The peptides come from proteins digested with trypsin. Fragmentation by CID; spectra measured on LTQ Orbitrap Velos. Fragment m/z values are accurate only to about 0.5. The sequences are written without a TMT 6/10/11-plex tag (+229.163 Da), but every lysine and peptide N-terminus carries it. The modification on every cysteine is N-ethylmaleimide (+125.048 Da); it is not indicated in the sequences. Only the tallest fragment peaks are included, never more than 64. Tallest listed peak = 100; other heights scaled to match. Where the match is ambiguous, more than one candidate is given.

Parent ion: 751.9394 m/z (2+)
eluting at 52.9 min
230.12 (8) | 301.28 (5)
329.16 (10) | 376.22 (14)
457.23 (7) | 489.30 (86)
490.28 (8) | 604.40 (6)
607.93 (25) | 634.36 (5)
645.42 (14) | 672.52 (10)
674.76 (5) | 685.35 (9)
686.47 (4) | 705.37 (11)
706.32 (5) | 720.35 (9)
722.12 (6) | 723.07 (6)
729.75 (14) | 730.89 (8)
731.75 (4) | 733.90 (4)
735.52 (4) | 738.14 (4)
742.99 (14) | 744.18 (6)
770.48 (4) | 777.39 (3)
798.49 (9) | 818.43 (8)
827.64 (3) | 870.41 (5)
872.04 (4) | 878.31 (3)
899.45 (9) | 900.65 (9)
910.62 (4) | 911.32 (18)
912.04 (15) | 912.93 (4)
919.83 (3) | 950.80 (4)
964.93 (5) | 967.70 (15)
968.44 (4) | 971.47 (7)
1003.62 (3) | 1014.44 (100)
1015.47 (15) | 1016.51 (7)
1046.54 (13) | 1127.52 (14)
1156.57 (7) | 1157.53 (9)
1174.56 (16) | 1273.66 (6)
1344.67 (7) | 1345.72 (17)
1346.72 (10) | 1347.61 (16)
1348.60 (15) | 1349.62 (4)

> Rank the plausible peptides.
VQCLTDIK
Chance of being right: 99%

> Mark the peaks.
y1 376.22 | y2 489.30 | y3 604.40 | y4 705.37 | y5 818.43 | y6 1046.54 | y7 1174.56 | b1 329.16 | b2 457.23 | b3 685.35 | b4 798.49 | b5 899.45 | b6 1014.44 | b7 1127.52 | y7-18 1156.57 | y7-17 1157.53 | a1 301.28 | a4 770.48 | precursor-18^2 742.99 | y2 iso1 490.28 | b3 iso1 686.47 | y4 iso1 706.32 | b6 iso1 1015.47

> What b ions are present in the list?
b1, b2, b3, b4, b5, b6 and b7.

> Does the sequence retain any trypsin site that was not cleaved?
Count: 0.

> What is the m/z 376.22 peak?
The peak at m/z 376.22 is the ion y1, which here means the last residue (K), charge 1+.

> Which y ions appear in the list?
y1, y2, y3, y4, y5, y6 and y7.